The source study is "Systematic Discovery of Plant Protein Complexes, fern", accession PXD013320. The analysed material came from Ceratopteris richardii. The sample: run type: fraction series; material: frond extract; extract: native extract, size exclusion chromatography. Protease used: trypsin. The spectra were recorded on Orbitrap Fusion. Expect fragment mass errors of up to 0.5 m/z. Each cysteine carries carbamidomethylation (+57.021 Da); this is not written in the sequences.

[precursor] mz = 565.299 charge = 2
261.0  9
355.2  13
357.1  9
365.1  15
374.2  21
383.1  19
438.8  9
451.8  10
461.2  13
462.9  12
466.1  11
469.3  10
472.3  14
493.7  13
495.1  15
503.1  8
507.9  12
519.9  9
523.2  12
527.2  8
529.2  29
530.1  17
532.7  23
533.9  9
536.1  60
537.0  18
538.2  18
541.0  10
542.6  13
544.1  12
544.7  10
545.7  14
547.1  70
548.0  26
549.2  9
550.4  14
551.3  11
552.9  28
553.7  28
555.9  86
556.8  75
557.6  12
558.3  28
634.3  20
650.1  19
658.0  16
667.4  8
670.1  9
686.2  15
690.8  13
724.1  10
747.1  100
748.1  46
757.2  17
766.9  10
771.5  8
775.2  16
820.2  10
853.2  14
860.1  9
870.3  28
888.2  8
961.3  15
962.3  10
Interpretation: APTIPNPEYK
Conf.: 99%
Modifications: none; Matched intensity: 34%; Residues whose order the peaks leave open: A1-P2, P7-E8, Y9-K10
Peak assignments: 747.1 (y6); 555.9 (precursor-H2O^2); 536.1 (y4); 748.1 (y6 iso1); 374.2 (y6^2); 383.1 (b4); 650.1 (y5); 537.0 (y4 iso1); 365.1 (b4-H2O); 961.3 (y8); 962.3 (y8 iso1); 820.2 (b8); 860.1 (y7)